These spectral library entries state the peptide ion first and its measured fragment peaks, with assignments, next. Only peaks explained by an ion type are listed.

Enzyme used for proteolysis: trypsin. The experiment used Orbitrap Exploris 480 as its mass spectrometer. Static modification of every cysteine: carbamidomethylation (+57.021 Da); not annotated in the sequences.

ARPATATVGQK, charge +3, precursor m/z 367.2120
101.071;21 [imm(Q)] / 112.087;13 [imm(R-NH3)] / 129.102;100 [y1-H2O] / 130.087;15 [y1-NH3] / 147.113;28 [y1] / 211.120;29 [b2-NH3] / 228.146;21 [b2] / 257.162;9 [y2-H2O] /
258.145;14 [y2-NH3] / 332.193;68 [y3] / 396.235;35 [b4] / 431.263;33 [y4] / 469.291;12 [a5] / 479.272;39 [b5-H2O] / 497.285;33 [b5] / 532.310;31 [y5] /
540.325;19 [a6] / 568.321;30 [b6] / 603.345;9 [y6] / 651.357;14 [b7-H2O] / 669.364;11 [b7]
Estimated confidence: confident, 99%

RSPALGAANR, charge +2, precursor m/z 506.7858
112.087;19 [imm(R-NH3)] / 141.102;4 [int PA-CO] / 157.109;25 [y1-H2O] / 158.092;12 [y1-NH3] / 169.097;2 [int PA] / 175.119;38 [y1] / 185.093;4 [int SP] / 186.088;3 [int AN] /
216.146;8 [a2] / 227.114;13 [b2-NH3] / 244.140;19 [b2] / 256.127;2 [int SPA] / 272.136;12 [y2-NH3] / 282.179;2 [int PAL] / 291.671;4 [b6^2] / 313.185;1 [int ALGA] /
327.192;4 [b7^2] / 343.174;3 [y3-NH3] / 360.201;2 [y3] / 384.235;1 [a4] / 385.220;7 [y8^2] / 395.207;2 [b4-NH3] / 412.232;5 [b4] / 428.735;3 [y9^2] /
471.228;2 [y5-NH3] / 488.259;10 [y5] / 497.317;4 [a5] / 497.781;31 [parent-H2O^2] / 498.273;100 [parent-NH3^2] / 525.314;8 [b5] / 582.338;15 [b6] / 601.342;10 [y6] /
625.382;5 [a7] / 636.348;2 [b7-NH3] / 653.373;22 [b7] / 672.380;6 [y7] / 696.419;9 [a8] / 707.380;3 [b8-NH3] / 724.408;18 [b8] / 752.408;5 [y8-NH3] /
769.431;56 [y8] / 810.460;10 [a9] / 821.430;4 [b9-NH3] / 838.452;22 [b9] / 856.464;52 [y9]
Estimated confidence: confident, 99%

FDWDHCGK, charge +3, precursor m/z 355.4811
110.071;8 [imm(H)] / 120.081;100 [imm(F)] / 129.102;16 [y1-H2O] / 130.087;8 [y1-NH3] / 133.043;6 [imm(C(cam))] / 147.113;14 [y1] / 159.092;8 [imm(W)] / 204.135;1 [y2] /
235.111;2 [a2] / 251.115;1 [y4^2] / 308.630;2 [y5^2] / 364.165;9 [y3] / 393.156;5 [y6-NH3^2] / 401.669;3 [y6^2] / 413.123;3 [int DHC] / 459.184;3 [y7^2] /
501.223;6 [y4] / 598.242;2 [y5-H2O] / 616.251;9 [y5]
Estimated confidence: confident, 99%